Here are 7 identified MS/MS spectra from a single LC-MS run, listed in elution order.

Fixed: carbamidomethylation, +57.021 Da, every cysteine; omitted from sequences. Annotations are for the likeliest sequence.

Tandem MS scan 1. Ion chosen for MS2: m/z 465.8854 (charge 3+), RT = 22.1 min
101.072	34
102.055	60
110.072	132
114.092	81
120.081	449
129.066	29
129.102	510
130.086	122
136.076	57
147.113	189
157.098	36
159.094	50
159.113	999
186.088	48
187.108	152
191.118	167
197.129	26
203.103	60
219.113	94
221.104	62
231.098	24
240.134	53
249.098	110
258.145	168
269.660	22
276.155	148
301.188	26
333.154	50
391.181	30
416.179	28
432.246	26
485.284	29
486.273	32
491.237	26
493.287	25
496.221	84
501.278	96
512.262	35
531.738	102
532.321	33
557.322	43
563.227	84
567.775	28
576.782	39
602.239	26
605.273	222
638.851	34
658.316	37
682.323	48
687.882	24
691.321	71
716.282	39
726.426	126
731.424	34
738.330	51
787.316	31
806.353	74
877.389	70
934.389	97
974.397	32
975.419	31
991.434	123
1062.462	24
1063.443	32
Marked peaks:
159.113 a2
129.102 y1-H2O
120.081 immonium F
605.273 y11++
147.113 y1
258.145 y2-H2O
191.118 int(FA-CO)
187.108 b2
276.155 y2
991.434 y9
130.086 y1-NH3
531.738 y10++
219.113 int(FA)
496.221 y9++
563.227 y5
806.353 y7
691.321 y6
877.389 y8
102.055 immonium E
333.154 int(FAN)
186.088 int(AN)
974.397 y9-NH3
391.181 y3
416.179 int(DKGD)
1062.462 y10
Ranking:
1. SVFANADKGDDEK 99%
PTMs: none
Precursor error: +2.1 ppm
Explained intensity: 69%
Cleavages seen: 10 of 12
Species: Homo sapiens
Residues the ladder does not order: S1-V2, G9-D10

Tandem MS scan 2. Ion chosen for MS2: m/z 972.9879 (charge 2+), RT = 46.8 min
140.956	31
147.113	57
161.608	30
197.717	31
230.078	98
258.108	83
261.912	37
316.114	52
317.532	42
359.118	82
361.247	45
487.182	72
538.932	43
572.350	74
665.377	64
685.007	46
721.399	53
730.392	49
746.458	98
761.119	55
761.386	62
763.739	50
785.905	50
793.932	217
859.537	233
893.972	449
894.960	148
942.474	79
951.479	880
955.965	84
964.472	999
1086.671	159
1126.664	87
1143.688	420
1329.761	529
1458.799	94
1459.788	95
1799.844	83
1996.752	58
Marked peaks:
964.472 p-NH3++
1329.761 y13
893.972 y17++
1143.688 y11
859.537 y7
793.932 y15++
1086.671 y10
746.458 y6
230.078 b2
1458.799 y14
1126.664 y11-NH3
258.108 int(EQ)
359.118 b3
572.350 y11++
487.182 b4
665.377 y13++
147.113 y1
721.399 y14-NH3++
316.114 int(EGE)
361.247 y3
Ranking:
1. [Carbamyl]-DAEQEGEGGGIITRQTLK 99%
PTMs: carbamylation on the N-terminus
Precursor error: +3.3 ppm
Explained intensity: 67%
Cleavages seen: 11 of 17
Residues the ladder does not order: G6-E7, G9-I11, T13-Q15, T16-L17

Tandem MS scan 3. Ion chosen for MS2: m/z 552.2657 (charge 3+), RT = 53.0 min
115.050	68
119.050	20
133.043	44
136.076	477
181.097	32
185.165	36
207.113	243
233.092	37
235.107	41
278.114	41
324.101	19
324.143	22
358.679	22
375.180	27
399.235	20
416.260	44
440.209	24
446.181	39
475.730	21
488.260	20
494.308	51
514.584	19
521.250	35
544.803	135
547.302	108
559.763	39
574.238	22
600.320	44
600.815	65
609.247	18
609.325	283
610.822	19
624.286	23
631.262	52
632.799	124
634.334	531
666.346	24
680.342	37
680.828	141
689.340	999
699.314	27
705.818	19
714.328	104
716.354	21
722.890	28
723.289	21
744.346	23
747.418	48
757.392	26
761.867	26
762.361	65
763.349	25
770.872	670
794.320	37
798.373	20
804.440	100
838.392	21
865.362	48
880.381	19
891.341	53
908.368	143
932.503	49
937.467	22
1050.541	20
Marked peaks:
689.340 y11++
770.872 y12++
634.334 y5
136.076 immonium Y
609.325 y10++
908.368 b7
680.828 y11-NH3++
544.803 y9++
547.302 y4
804.440 y7
115.050 b1
600.815 y10-NH3++
891.341 b7-NH3
932.503 y8
747.418 y6
416.260 y3
133.043 immonium C(cam)
600.320 y10-H2O++
278.114 b2
446.181 int(CER)
680.342 y11-H2O++
375.180 int(SMR)
761.867 y12-H2O++
574.238 int(CERQ)
723.289 b5
399.235 y3-NH3
324.101 int(YC)
609.247 int(YCER)
Ranking:
1. [Carbamyl]-AYCERQGLSMRQI 99%
PTMs: carbamylation on the N-terminus
Precursor error: +2.2 ppm
Explained intensity: 75%
Cleavages seen: 10 of 12
Residues the ladder does not order: R11-I13

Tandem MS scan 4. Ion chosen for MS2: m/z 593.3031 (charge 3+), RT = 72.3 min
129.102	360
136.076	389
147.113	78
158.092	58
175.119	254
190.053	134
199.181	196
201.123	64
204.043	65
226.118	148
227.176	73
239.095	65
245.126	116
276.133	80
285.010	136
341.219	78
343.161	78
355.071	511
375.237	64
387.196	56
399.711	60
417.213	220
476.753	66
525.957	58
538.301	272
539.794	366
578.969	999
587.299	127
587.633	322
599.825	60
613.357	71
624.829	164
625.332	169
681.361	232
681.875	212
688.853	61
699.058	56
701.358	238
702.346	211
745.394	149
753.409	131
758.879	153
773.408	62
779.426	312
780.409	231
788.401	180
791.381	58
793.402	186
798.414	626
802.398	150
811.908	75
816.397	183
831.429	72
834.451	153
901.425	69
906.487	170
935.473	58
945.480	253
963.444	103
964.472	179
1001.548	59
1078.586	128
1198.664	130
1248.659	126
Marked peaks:
798.414 y6
136.076 immonium Y
587.633 p-NH3+++
779.426 y12-NH3++
538.301 y4
175.119 y1
945.480 y7
701.358 y5
681.361 y10++
780.409 y6-H2O
417.213 b6++
702.346 b10++
816.397 b6-NH3
625.332 y9++ iso1
624.829 y9++
758.879 b11++
802.398 b12++
587.299 p-H2O+++
1248.659 y9
245.126 y2-NH3
204.043 b1
201.123 int(LS)
375.237 y3
399.711 y6++
158.092 y1-NH3
Ranking:
1. [Carbamyl]-CGRLFRFPYYLSR 99%
PTMs: carbamylation on the N-terminus
Precursor error: -0.4 ppm
Explained intensity: 46%
Cleavages seen: 10 of 12
Species: Homo sapiens
Residues the ladder does not order: G2-R3, F5-R6

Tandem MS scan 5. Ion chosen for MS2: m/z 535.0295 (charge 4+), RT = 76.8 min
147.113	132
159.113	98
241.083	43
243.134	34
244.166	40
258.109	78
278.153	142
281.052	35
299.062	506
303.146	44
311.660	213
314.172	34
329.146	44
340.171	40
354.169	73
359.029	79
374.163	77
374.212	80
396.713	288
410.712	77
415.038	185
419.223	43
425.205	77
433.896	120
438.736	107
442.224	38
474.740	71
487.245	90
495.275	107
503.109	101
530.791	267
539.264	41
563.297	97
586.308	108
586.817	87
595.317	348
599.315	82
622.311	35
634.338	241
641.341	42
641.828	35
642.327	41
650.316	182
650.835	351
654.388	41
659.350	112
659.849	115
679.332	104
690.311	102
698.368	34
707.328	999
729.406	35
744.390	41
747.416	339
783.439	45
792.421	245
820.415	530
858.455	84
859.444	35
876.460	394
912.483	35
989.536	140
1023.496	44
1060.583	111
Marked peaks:
707.328 b6
820.415 b7
876.460 y7
650.835 y11-NH3++
595.317 y10++
747.416 y6
530.791 y9++
792.421 a7
634.338 y5
650.316 b5
278.153 y2
989.536 y8
147.113 y1
659.849 y11++ iso1
659.350 y11++
1060.583 y9
586.308 y10-H2O++
438.736 y7++
495.275 y8++
679.332 a6
690.311 b6-NH3
563.297 y4
487.245 b4
858.455 y7-H2O
374.212 y6++
258.109 int(QE)
410.712 b7++
374.163 b3
354.169 b6++
474.740 b8++
329.146 int(QEA)
539.264 b9++
744.390 y13++
729.406 y6-H2O
859.444 y7-NH3
622.311 b11-H2O++
243.134 int(LE)
314.172 int(EAL)
Ranking:
1. CGRLYGLQEALEIAREMK 99%
PTMs: only the fixed ones
Precursor error: +3.2 ppm
Explained intensity: 72%
Cleavages seen: 14 of 17
Species: Homo sapiens
Residues the ladder does not order: C1-R3, R15-E16

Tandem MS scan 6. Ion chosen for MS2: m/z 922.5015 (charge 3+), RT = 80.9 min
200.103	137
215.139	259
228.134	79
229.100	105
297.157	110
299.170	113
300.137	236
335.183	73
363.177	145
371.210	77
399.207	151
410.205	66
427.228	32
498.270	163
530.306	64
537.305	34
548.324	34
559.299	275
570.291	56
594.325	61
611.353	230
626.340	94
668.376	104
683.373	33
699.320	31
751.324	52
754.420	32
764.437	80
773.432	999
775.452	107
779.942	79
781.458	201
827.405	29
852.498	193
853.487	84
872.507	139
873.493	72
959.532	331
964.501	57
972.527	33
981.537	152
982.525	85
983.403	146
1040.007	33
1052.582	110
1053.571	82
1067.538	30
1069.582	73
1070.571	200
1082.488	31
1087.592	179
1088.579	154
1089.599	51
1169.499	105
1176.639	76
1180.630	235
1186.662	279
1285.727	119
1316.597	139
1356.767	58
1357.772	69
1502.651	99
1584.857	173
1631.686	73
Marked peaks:
773.432 y8
959.532 y10
1186.662 y12
559.299 int(PGAHPV)
215.139 y2
300.137 int(PMA)
1180.630 b12
611.353 b6
781.458 b8
1070.571 y11-NH3
852.498 b9
1087.592 y11
1584.857 y16
498.270 b5
981.537 b10
399.207 int(PMAV)
363.177 int(PGAH)
872.507 y9
200.103 b2
1285.727 y13
299.170 b3
297.157 int(AQP)
1052.582 b11
229.100 int(PM)
668.376 b7
764.437 b8-NH3
228.134 int(QV)
1069.582 y11-H2O
1357.772 y14 iso1
410.205 b4-NH3
594.325 b6-NH3
1356.767 y14
964.501 b10-NH3
548.324 y5
427.228 b4
Ranking:
1. AQVQALGLAEAQPMAVVQSVPGAHPVPV via the M+1 peak 90%
PTMs: none
Explained intensity: 74%
Cleavages seen: 20 of 27
Species: Homo sapiens
Residues the ladder does not order: A1-Q2, P13-M14, P21-A23, H24-V26, P27-V28

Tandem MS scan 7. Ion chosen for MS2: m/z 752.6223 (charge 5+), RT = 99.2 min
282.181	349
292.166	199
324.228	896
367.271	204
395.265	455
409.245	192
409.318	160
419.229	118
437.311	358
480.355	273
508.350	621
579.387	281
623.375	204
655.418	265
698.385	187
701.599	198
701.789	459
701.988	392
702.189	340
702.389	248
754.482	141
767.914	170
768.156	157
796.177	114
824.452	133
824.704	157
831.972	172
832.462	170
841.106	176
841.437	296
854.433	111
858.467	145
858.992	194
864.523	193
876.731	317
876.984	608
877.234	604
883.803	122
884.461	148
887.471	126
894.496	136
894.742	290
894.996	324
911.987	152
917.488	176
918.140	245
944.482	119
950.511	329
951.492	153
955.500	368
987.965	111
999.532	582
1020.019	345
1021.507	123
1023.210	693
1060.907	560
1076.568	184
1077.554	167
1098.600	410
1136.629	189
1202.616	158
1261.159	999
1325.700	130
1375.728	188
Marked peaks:
1261.159 y22++
324.228 int(PLL)
1023.210 y27+++
508.350 int(PLLLA)
999.532 y26+++
1060.907 y28+++
395.265 int(LAPL)
1098.600 y29+++
955.500 y16++
437.311 int(PLLL)
282.181 int(LAP)
1020.019 y17++
950.511 y25+++
841.437 y22+++ iso1
579.387 b6
655.418 int(PLLLAF)
623.375 y5
864.523 y7
409.245 y3
1375.728 y24++
1076.568 y18++
917.488 y24+++
841.106 y22+++
831.972 y14++
911.987 y15++
883.803 y23+++
419.229 int(AFVT)
Ranking:
1. ALAPLLLAFVTKPNSALESCSFARHSLLQTLYKV 90%
PTMs: only the fixed ones
Precursor error: +4.2 ppm
Explained intensity: 54%
Cleavages seen: 16 of 33
Species: Homo sapiens
Residues the ladder does not order: A1-L5, P13-A16, S21-L27, L28-Q29, T30-L31, Y32-V34

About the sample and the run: Origin (species): Homo sapiens. The sample: strain: U2OS; treatment: untreated; time: 0 h; extract: His10-SUMO-2 conjugate purification (denaturing). Fragmentation used: HCD.